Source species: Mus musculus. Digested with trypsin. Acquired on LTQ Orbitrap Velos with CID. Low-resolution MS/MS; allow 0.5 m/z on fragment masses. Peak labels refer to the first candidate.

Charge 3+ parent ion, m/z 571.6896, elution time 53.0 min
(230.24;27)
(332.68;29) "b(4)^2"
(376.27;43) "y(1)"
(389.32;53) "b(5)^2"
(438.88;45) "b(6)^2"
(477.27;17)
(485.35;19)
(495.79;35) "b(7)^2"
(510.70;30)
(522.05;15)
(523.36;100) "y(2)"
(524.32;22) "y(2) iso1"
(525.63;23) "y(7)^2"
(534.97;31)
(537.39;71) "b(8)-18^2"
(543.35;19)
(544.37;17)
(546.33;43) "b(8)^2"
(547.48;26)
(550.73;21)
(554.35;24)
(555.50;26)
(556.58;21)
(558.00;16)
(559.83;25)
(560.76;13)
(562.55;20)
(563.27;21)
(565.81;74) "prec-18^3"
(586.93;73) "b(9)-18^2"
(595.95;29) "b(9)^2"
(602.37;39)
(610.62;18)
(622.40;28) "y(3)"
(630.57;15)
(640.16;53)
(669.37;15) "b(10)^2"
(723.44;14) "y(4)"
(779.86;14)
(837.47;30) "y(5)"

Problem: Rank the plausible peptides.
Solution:
- [+229.1629]-LSPHLVNTVFK[+229.1629] - 99%

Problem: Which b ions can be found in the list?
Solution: b4, b5, b6, b7, b8, b9 and b10.

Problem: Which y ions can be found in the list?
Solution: y1, y2, y3, y4, y5 and y7.

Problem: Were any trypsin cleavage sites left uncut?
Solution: No missed cleavages.

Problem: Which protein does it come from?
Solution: Calcium uptake protein 3, mitochondrial (Micu3, Q9CTY5), residues 463 to 473.